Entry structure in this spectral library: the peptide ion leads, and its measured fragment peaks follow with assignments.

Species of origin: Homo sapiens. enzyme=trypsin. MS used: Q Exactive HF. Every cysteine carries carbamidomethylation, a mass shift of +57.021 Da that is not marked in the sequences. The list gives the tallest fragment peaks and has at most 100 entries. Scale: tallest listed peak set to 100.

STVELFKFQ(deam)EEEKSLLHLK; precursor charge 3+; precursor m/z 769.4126
    159.092,33
    161.092,32 [a2+]
    169.134,15
    171.076,46 [b2-H2O+]
    171.113,14
    173.129,43
    175.119,66
    178.053,12
    187.071,9
    189.088,59 [b2+]
    197.128,12
    199.180,10
    201.123,40
    215.138,16
    215.756,14
    216.099,9
    226.082,34
    226.119,10
    229.118,31
    240.135,12
    242.149,11
    243.109,55
    244.092,66
    251.105,12
    251.148,13
    254.151,48
    260.197,65 [y2+]
    270.145,66 [b3-H2O+]
    272.163,13
    276.170,12
    283.144,11
    293.113,16
    294.671,40
    302.450,17
    325.186,11
    342.203,17 [int(VEL)]
    343.197,34
    359.263,11
    390.209,15
    397.255,47 [y3+]
    399.186,12 [b4-H2O+]
    409.205,47
    417.196,42 [b4+]
    491.242,13
    505.235,15
    510.337,11 [y4+]
    536.196,15
    574.264,10
    591.623,10
    611.805,14
    618.313,13
    649.280,11
    677.353,11 [b6+]
    678.422,14
    691.360,30
    707.050,14
    710.453,52 [y6+]
    717.369,11
    732.425,11
    751.903,31
    763.329,14
    778.353,94
    791.500,43
    800.387,11
    815.440,34 [y13++]
    816.924,11
    820.396,35
    838.549,31 [y7+]
    888.974,57 [y14++]
    891.432,72
    910.569,34
    912.449,44
    916.485,12
    923.450,16
    933.476,45
    937.002,12 [y15-NH3++]
    945.517,47 [y15++]
    960.490,18
    962.474,19
    1001.035,16 [y16-H2O++]
    1004.524,55
    1010.036,54 [y16++]
    1024.509,35
    1059.562,48 [y17++]
    1060.078,36
    1081.551,15 [b9+]
    1084.404,16
    1096.551,100
    1111.548,14
    1133.558,40
    1195.618,30
    1210.590,15 [b10+]
    1225.661,12 [y10+]
    1266.639,31
    1296.615,39
    1297.661,37
    1354.728,15 [y11+]
    1501.768,13 [y12+]
Reliability: confident

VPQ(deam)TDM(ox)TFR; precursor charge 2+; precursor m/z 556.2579
    84.081,12
    86.097,16
    86.238,2
    102.056,2
    107.718,2
    110.072,12
    112.087,2 [R-NH3 immonium]
    115.087,5
    120.081,6 [F immonium]
    126.054,2
    129.102,16
    130.065,3
    130.085,2
    136.076,19
    143.118,2
    147.113,7
    157.096,2
    158.093,3 [y1-NH3+]
    169.133,24 [a2+]
    173.129,3
    175.119,17 [y1+]
    197.128,23 [b2+]
    199.107,34 [int(PQ(deam)-CO)]
    201.123,2
    214.875,7
    226.118,10
    227.103,43 [int(PQ(deam))]
    230.113,2
    244.165,2
    257.139,10
    283.141,3
    292.162,2
    301.126,2
    322.186,6 [y2+]
    326.169,2 [b3+]
    328.150,7 [int(PQ(deam)T)]
    382.208,6
    400.215,2
    406.210,2 [y3-NH3+]
    423.233,5 [y3+]
    438.188,3
    443.178,3 [int(PQ(deam)TD)]
    457.237,2
    465.721,5
    474.226,2
    474.726,25 [y8-CH4SO++]
    488.716,2
    497.718,14 [y8-H2O++]
    506.229,3
    506.724,100 [y8++]
    524.253,2
    538.298,3
    570.269,12 [y4+]
    598.357,6
    621.298,3 [y5-CH4SO+]
    685.289,10 [y5+]
    701.367,3
    722.347,28 [y6-CH4SO+]
    786.345,54 [y6+]
    786.488,2
    833.371,3
    851.392,21 [y7-CH4SO+]
    897.374,3 [y7-H2O+]
    911.430,3
    915.386,32 [y7+]
    948.442,10 [y8-CH4SO+]
    1012.443,11 [y8+]
Reliability: confident